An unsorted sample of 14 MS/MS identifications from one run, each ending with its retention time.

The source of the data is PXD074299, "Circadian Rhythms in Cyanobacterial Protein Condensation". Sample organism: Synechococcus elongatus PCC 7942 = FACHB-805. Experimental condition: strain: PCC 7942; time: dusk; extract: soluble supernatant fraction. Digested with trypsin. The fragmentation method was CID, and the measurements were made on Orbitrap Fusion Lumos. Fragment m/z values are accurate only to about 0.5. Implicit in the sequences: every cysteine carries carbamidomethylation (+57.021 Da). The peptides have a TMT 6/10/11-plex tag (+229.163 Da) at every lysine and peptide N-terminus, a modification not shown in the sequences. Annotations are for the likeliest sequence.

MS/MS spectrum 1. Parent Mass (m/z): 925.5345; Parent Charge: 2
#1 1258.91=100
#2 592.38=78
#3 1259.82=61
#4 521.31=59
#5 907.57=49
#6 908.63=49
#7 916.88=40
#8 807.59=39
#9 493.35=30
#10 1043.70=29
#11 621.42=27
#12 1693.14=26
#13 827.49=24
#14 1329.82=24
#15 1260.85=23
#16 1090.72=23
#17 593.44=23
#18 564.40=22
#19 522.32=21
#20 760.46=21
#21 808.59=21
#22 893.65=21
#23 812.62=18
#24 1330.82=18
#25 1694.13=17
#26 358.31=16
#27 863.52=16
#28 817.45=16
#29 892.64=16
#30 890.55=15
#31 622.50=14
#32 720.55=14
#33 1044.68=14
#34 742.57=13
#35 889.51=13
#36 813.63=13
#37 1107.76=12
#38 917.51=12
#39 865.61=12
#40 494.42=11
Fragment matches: 358.31 b2, 493.35 a3, 521.31 b3, 522.32 b3 isotope, 564.40 a4, 592.38 b4, 593.44 b4 isotope, 621.42 y3, 622.50 y3 isotope, 720.55 y4, 742.57 b6-H2O, 760.46 b6, 807.59 y5, 808.59 y5 isotope, 817.45 b7, 916.88 p-H2O 2+, 1043.70 b9, 1044.68 b9 isotope, 1090.72 y8, 1258.91 y10, 1259.82 y10 isotope, 1329.82 y11, 1330.82 y11 isotope
Match: AGYAPAGLISVMNK (0.99)
tR = 80.6 min

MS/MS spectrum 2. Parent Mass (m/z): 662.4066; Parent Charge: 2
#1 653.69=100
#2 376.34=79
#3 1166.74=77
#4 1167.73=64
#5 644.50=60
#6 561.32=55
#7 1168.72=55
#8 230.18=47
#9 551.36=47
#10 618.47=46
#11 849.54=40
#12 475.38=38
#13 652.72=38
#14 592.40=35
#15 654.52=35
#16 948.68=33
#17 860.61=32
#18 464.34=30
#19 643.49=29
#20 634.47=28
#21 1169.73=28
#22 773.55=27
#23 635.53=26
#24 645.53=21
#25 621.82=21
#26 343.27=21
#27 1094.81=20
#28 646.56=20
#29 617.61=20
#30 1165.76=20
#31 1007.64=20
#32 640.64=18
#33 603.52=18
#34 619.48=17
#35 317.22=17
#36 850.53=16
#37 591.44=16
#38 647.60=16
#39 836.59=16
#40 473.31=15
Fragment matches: 317.22 b1, 376.34 y1, 464.34 b2, 475.38 y2, 551.36 b3, 603.52 y3, 643.49 y4-NH3, 653.69 p-H2O 2+, 773.55 y5, 849.54 b6, 850.53 b6 isotope, 860.61 y6, 948.68 b7, 1007.64 y7
Match: SFSLGQVK (0.99)
tR = 70.2 min

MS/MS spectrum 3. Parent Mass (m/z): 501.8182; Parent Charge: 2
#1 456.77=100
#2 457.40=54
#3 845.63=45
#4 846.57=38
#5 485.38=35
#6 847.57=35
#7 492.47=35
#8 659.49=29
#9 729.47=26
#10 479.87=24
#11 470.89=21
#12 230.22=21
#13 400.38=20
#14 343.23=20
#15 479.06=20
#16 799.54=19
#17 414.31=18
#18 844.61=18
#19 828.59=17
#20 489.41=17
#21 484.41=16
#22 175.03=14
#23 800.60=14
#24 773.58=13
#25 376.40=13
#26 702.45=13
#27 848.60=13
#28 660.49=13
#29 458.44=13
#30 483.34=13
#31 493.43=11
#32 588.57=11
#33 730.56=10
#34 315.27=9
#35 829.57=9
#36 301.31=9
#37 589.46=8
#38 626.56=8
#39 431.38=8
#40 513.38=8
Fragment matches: 175.03 y1, 301.31 b1, 414.31 b2, 457.40 a3, 485.38 b3, 492.47 p-H2O 2+, 702.45 y6, 729.47 b5, 730.56 b5 isotope, 828.59 b6, 829.57 b6 isotope
Match: AIAPFVR (0.98)
tR = 68.7 min

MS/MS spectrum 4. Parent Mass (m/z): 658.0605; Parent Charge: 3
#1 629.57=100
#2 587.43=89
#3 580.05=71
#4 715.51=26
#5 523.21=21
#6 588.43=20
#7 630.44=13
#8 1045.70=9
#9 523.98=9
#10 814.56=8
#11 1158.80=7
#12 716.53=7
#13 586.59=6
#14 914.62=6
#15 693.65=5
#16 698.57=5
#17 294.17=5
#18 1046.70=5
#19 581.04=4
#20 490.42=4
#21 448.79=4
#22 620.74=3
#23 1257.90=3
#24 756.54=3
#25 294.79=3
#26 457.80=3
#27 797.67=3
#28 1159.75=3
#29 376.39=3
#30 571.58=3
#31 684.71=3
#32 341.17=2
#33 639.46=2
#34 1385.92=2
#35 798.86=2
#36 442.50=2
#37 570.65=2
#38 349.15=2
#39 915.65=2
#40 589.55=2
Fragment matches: 294.17 y3 2+, 376.39 y1, 442.50 b2, 448.79 b7-H2O 2+, 457.80 b7 2+, 490.42 y2, 523.21 b8 2+, 580.05 b9 2+, 587.43 y3, 588.43 y3 isotope, 629.57 b10 2+, 693.65 b11 2+, 698.57 y4-NH3, 715.51 y4, 716.53 y4 isotope, 756.54 b5, 814.56 y5, 914.62 b7, 915.65 b7 isotope, 1045.70 b8, 1046.70 b8 isotope, 1158.80 b9, 1159.75 b9 isotope, 1257.90 b10, 1385.92 b11
Match: LVSNLTGMLVQPNK (0.99)
tR = 85.4 min

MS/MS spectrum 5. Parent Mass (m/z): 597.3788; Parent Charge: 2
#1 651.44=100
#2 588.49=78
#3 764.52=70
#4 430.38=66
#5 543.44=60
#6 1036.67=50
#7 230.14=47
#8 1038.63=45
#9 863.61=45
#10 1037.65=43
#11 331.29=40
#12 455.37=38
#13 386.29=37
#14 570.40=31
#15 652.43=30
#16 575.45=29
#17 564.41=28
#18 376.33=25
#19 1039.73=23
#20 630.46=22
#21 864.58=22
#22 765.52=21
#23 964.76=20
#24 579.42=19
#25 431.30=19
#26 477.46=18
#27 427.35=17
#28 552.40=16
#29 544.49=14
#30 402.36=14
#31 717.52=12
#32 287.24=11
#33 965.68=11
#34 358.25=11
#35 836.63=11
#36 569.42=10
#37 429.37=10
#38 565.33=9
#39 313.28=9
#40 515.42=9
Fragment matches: 331.29 b1, 358.25 y1-H2O, 376.33 y1, 402.36 a2, 430.38 b2, 431.30 b2 isotope, 477.46 y2, 515.42 a3, 543.44 b3, 544.49 b3 isotope, 564.41 y3, 565.33 y3 isotope, 588.49 p-H2O 2+, 630.46 b4, 651.44 y4, 652.43 y4 isotope, 717.52 b5, 764.52 y5, 765.52 y5 isotope, 863.61 y6, 864.58 y6 isotope
Match: TVISSTK (0.99)
tR = 57.6 min

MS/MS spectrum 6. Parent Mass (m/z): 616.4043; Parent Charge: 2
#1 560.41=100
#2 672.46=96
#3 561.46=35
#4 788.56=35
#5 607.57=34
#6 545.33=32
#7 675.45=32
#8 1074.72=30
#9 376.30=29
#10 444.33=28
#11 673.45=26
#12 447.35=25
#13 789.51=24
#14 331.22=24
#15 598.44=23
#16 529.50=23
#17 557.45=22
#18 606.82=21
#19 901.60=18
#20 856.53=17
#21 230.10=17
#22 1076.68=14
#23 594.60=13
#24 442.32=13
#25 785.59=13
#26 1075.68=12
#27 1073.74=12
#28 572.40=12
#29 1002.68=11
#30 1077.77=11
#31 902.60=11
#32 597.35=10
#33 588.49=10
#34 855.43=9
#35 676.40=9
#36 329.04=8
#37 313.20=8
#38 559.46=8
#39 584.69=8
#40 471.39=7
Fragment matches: 331.22 b1, 376.30 y1, 444.33 b2, 447.35 y2, 529.50 a3, 557.45 b3, 560.41 y3, 561.46 y3 isotope, 607.57 p-H2O 2+, 672.46 b4, 673.45 b4 isotope, 675.45 y4, 676.40 y4 isotope, 785.59 b5, 788.56 y5, 856.53 b6, 901.60 y6, 902.60 y6 isotope
Match: TIIDLAK (0.99)
tR = 74.0 min

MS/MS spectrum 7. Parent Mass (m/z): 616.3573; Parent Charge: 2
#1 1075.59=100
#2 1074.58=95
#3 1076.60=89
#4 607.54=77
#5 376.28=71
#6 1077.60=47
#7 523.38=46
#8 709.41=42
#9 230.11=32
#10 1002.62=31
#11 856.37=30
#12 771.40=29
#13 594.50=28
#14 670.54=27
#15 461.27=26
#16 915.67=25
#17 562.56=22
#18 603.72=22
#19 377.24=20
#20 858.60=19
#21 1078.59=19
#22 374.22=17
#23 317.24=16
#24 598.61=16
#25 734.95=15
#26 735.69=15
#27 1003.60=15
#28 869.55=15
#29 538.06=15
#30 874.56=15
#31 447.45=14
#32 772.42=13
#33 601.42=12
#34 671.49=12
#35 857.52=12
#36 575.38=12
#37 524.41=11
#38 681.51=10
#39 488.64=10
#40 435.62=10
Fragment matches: 317.24 b1, 374.22 b2, 376.28 y1, 377.24 y1 isotope, 461.27 b3, 523.38 y2, 524.41 y2 isotope, 562.56 b4, 607.54 p-H2O 2+, 670.54 y3, 671.49 y3 isotope, 709.41 b5, 771.40 y4, 772.42 y4 isotope, 856.37 b6, 857.52 b6 isotope, 858.60 y5, 915.67 y6
Match: SGSTFFK (0.99)
tR = 67.7 min

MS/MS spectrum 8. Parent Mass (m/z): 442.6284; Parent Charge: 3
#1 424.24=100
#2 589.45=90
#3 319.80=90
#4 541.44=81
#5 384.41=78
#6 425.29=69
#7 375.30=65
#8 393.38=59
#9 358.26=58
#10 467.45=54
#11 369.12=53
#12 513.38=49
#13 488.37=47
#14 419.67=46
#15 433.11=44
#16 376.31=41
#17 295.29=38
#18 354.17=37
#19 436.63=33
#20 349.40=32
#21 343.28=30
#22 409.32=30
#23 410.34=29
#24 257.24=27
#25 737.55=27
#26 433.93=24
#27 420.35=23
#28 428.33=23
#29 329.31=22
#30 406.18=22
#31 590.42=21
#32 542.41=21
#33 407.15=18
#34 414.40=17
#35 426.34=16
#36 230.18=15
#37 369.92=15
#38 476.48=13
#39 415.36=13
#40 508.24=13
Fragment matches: 295.29 y5 2+, 329.31 b1, 375.30 y3, 393.38 y7 2+, 428.33 b2, 436.63 p-H2O 3+, 476.48 b7 2+, 488.37 y4, 513.38 a3, 541.44 b3, 542.41 b3 isotope, 589.45 y5, 590.42 y5 isotope, 737.55 b5
Match: VVLPVTLSLR (0.99)
tR = 84.0 min

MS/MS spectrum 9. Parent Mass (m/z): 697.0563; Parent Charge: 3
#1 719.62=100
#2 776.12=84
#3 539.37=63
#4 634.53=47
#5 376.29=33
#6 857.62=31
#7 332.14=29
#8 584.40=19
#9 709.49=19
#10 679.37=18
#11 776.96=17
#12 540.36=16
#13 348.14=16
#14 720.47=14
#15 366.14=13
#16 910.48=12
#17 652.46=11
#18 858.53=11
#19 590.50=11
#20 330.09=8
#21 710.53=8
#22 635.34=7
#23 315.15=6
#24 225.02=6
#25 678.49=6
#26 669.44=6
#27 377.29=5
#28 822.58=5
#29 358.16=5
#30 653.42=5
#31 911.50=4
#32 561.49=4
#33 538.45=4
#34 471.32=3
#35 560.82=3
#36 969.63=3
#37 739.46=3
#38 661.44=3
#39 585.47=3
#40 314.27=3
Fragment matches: 376.29 y1, 377.29 y1 isotope, 539.37 y2, 540.36 y2 isotope, 560.82 b8 2+, 590.50 y8 2+, 634.53 b9 2+, 652.46 y3, 653.42 y3 isotope, 709.49 y4, 719.62 b11 2+, 739.46 b4, 776.12 b12 2+, 822.58 y5, 857.62 b13 2+, 910.48 b6, 911.50 b6 isotope, 969.63 y6
Match: AYFQGNPLM(ox)LGLYK (0.99)
tR = 86.4 min

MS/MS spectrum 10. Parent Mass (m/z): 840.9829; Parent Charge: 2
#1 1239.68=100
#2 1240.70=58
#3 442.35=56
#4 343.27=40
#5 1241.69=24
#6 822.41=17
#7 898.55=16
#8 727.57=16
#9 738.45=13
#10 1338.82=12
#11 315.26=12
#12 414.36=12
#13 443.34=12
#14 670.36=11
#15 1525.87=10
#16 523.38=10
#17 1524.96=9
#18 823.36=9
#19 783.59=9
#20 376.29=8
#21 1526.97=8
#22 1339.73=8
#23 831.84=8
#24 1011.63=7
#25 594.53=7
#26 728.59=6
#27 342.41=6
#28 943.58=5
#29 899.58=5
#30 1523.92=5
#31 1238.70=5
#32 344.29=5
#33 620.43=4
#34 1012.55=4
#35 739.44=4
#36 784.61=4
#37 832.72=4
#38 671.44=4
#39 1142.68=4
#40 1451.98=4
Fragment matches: 315.26 a1, 343.27 b1, 376.29 y1, 414.36 a2, 442.35 b2, 443.34 b2 isotope, 523.38 y2, 594.53 y3, 620.43 y9 2+, 670.36 b4, 671.44 b4 isotope, 738.45 y5, 739.44 y5 isotope, 783.59 b5, 784.61 b5 isotope, 898.55 y6, 899.58 y6 isotope, 943.58 b6, 1011.63 y7, 1012.55 y7 isotope, 1142.68 y8, 1239.68 y9, 1240.70 y9 isotope, 1338.82 y10, 1339.73 y10 isotope
Match: LVPMLCGSAFK (0.99)
tR = 85.4 min

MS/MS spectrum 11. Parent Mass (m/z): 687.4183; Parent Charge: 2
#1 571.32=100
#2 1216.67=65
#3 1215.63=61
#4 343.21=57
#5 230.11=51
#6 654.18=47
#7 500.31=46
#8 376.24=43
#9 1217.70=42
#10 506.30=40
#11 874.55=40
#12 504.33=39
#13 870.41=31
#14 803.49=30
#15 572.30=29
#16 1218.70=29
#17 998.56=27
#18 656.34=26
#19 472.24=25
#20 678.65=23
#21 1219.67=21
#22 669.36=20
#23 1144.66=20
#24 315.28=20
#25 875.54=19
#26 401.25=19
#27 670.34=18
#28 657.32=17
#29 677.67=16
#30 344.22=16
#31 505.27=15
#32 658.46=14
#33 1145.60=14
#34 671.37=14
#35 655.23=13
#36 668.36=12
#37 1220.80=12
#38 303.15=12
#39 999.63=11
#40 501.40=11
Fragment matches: 344.22 b2, 376.24 y1, 401.25 b3, 500.31 b4, 501.40 b4 isotope, 504.33 y2, 505.27 y2 isotope, 571.32 b5, 572.30 b5 isotope, 678.65 p-H2O 2+, 803.49 y4, 870.41 b7, 874.55 y5, 875.54 y5 isotope, 998.56 b8, 999.63 b8 isotope
Match: GGGVALWQK (0.99)
tR = 70.8 min

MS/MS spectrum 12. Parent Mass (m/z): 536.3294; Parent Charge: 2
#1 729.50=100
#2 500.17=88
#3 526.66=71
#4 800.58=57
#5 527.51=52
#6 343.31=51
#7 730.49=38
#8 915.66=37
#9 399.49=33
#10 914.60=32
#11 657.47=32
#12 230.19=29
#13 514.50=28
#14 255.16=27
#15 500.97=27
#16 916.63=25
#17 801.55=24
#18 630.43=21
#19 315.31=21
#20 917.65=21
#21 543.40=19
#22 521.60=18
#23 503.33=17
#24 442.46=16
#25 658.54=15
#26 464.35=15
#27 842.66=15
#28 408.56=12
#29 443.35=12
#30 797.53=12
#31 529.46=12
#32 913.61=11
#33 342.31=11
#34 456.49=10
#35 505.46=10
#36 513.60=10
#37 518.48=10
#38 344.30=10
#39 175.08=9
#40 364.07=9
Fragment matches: 175.08 y1, 255.16 y2-NH3, 315.31 a1, 343.31 y3 or b1, 442.46 y4, 529.46 b2, 543.40 y5, 630.43 b3, 729.50 y6, 730.49 y6 isotope, 800.58 b5, 801.55 b5 isotope
Match: LWTVAPR (0.99)
tR = 72.0 min

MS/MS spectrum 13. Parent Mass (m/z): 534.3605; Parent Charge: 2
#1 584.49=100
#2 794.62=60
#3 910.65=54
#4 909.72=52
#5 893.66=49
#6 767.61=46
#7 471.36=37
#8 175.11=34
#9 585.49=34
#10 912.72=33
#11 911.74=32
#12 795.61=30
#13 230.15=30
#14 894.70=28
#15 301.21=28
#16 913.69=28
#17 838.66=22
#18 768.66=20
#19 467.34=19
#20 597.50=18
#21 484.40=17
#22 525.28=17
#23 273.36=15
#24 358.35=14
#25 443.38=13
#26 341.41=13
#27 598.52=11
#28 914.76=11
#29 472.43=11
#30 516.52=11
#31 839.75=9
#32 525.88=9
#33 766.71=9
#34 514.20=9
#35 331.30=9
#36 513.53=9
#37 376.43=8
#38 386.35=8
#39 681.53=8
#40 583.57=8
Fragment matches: 175.11 y1, 273.36 a1, 301.21 b1, 358.35 b2, 443.38 a3, 467.34 y4-NH3, 471.36 b3, 472.43 b3 isotope, 484.40 y4, 525.28 p-H2O 2+, 584.49 b4, 585.49 b4 isotope, 597.50 y5, 681.53 b5, 767.61 y7, 768.66 y7 isotope, 794.62 b6, 795.61 b6 isotope, 893.66 b7, 894.70 b7 isotope
Match: AGILPLVR (0.99)
tR = 75.6 min

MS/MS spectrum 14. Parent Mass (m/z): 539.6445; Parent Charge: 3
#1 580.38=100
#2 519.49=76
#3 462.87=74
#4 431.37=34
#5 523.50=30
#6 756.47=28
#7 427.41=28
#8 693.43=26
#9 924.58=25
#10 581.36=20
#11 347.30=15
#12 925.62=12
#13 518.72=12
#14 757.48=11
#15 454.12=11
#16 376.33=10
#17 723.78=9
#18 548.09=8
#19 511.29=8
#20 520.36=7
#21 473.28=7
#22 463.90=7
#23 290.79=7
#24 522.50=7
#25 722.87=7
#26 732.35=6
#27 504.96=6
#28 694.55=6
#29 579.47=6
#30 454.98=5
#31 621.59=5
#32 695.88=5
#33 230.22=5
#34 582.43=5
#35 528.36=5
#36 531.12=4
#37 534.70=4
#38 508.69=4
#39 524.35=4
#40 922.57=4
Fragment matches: 290.79 y3 2+, 347.30 y4 2+, 376.33 y1, 427.41 b8 2+, 431.37 y6 2+, 462.87 b9 2+, 519.49 b10 2+, 523.50 y2, 524.35 y2 isotope, 528.36 b4, 548.09 b11 2+, 580.38 y3, 581.36 y3 isotope, 621.59 b12 2+, 693.43 y4, 694.55 y4 isotope, 756.47 b7, 757.48 b7 isotope, 924.58 b9, 925.62 b9 isotope
Match: GLGAGGNPAIGM(ox)K (0.99)
tR = 61.5 min